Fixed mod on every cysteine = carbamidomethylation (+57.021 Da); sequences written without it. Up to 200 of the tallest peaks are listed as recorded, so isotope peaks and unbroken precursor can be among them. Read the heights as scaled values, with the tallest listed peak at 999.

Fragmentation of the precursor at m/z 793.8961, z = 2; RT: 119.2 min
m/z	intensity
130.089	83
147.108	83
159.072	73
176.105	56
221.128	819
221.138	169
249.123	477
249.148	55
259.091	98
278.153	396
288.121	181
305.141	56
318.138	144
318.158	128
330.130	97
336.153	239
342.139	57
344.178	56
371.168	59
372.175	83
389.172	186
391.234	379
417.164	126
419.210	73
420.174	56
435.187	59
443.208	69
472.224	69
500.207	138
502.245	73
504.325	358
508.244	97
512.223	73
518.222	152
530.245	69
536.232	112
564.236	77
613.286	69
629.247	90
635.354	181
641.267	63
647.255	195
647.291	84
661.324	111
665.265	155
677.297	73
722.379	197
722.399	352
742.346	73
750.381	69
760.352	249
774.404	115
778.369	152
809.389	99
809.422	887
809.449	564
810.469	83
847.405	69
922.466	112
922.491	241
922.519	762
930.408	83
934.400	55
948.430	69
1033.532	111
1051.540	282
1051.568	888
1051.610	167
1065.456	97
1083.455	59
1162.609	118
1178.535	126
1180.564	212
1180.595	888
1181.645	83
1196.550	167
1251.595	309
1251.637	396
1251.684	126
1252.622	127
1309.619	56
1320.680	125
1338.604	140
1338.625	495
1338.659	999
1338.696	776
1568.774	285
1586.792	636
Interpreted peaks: 278.153: y2, 391.234: y3, 504.325: y4, 635.354: y5, 722.399: y6, 809.422: y7, 922.519: y8, 1051.540: y9, 1180.595: y10, 1251.637: y11, 1338.659: y12, 249.123: b2, 336.153: b3, 536.232: b5, 665.265: b6, 778.369: b7, 1083.455: b10, 1196.550: b11, 1309.619: b12, 1033.532: y9-H2O, 661.324: y12-NH3++, 318.138: b3-H2O, 518.222: b5-H2O, 647.255: b6-H2O, 760.352: b7-H2O, 934.400: b9-H2O, 1065.456: b10-H2O, 1178.535: b11-H2O, 221.128: a2, 259.091: internal EE, 330.130: internal AEE, 372.175: internal EEI, 435.187: internal FSAE
Sequence: TFSAEEISSMILMK
Est. probability: 99%
Theoretical neutral mass: 1585.7732 Da; Precursor error: +2.8 ppm; Bond coverage: 11 of 13; Protein match: Heat shock protein 70 (HSP70, B1NI98); Species: Fasciola hepatica; Precursor neutral mass: 1585.778 Da; Stretches of unproven order: T1-F2, M13-K14

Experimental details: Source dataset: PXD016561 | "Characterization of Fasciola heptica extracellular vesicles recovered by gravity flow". The biological source of the sample is Fasciola hepatica. Conditions of this sample: material: extracellular vesicles from excretory-secretory products; time: adult stage, 5 h culture; extract: gravity flow dialysis isolation. The peptides come from proteins digested with trypsin.